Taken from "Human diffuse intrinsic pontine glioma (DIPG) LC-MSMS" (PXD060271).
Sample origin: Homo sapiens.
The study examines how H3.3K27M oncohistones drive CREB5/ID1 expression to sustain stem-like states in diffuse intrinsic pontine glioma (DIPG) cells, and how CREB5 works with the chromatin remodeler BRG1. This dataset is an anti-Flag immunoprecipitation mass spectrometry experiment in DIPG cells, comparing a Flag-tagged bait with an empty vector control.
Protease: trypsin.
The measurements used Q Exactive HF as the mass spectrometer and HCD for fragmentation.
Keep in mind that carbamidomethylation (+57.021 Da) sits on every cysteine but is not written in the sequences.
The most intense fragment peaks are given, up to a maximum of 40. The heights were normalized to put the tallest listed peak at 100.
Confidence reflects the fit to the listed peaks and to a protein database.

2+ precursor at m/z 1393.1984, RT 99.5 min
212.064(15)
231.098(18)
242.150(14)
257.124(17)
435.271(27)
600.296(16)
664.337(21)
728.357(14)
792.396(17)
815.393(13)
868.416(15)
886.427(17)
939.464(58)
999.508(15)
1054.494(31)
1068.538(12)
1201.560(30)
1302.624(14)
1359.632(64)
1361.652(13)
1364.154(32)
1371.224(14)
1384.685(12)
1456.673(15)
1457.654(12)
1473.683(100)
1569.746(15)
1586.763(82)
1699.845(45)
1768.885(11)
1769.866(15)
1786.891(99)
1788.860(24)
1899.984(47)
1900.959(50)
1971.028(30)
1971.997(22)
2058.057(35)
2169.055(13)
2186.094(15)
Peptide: TEIQQQSALSLLNGTFDFQNDFLR (confident, 99%)
Modified residues: none | Molecular formula: C123H189N33O41 | Monoisotopic mass: 2784.3719 Da | Intensity explained: 84% | Backbone bonds with an ion: 17 of 23 | Protein: Signal recognition particle receptor subunit alpha (SRPRA, P08240) | Position in protein: 96-119 | Species: Homo sapiens | Residues the ladder does not order: T1-E2, I3-Q5, N20-D21, F22-R24
Matched peaks:
435.271: y3 +FLR
664.337: y5 +ND
792.396: y6 +Q
939.464: y7 +F
1054.494: y8 +D
1201.560: y9 +F
1302.624: y10 +T
1359.632: y11 +G
1473.683: y12 +N
1586.763: y13 +L
1699.845: y14 +L
1786.891: y15 +S
1899.984: y16 +L
1971.028: y17 +A
2058.057: y18 +S
2186.094: y19 +Q
231.098: b2 +TE
600.296: b5 +IQQ
728.357: b6 +Q
815.393: b7 +S
886.427: b8 +A
999.508: b9 +L
1456.673: y12-NH3
1569.746: y13-NH3
1768.885: y15-H2O
1769.866: y15-NH3
2169.055: y19-NH3
868.416: b8-H2O
1068.538: b10-H2O
1384.685: parent-NH3 2+
242.150: internal IQ
257.124: internal QQ